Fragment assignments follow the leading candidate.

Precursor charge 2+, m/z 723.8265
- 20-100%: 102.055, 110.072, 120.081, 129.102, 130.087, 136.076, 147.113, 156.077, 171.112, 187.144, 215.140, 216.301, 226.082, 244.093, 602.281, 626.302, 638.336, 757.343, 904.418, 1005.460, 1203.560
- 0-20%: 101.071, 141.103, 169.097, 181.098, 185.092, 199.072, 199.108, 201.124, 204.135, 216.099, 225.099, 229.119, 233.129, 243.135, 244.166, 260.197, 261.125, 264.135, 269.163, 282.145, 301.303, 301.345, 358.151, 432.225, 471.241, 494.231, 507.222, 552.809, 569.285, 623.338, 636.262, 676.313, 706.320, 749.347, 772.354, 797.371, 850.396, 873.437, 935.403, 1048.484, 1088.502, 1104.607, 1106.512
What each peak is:
| m/z | ion |
|---|---|
| 156.077 | y1 |
| 269.163 | y2 |
| 432.225 | y3 |
| 569.285 | y4 |
| 626.302 | y5 |
| 757.343 | y6 |
| 904.418 | y7 |
| 1005.460 | y8 |
| 1106.512 | y9 |
| 1203.560 | y10 |
| 602.281 | y10++ |
| 244.093 | b2 |
| 494.231 | y8-H2O++ |
| 1088.502 | y9-H2O |
| 226.082 | b2-H2O |
| 102.055 | a1 |
| 216.099 | a2 |
| 171.112 | internal PT-CO |
| 181.098 | internal PT-H2O |
| 199.108 | internal PT |
| 358.151 | internal GHY |
| 110.072 | imm H |
| 120.081 | imm F |
| 136.076 | imm Y |
Possible peptides:
1. ENPTTFMGHYLH - very strong
Modifications: none; Calculated mass: 1445.6398 Da; Share of listed intensity explained: 48%; Bonds covered: 10 of 11; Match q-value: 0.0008; Protein: Albumin (Alb, P07724); Organism: Mus musculus; Precursor neutral mass: 1445.638 Da; Specificity: one end was not made by the enzyme; Order not shown by the fragments: E1-N2

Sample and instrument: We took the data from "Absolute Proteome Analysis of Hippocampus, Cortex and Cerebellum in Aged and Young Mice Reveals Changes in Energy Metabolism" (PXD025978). Organism of origin: Mus musculus. The sample: strain: C57BL/10J; extract: SDS lysate, MED FASP LysC and trypsin digest. Protein digestion was performed with trypsin. Fragmentation by HCD; spectra measured on Q Exactive HF.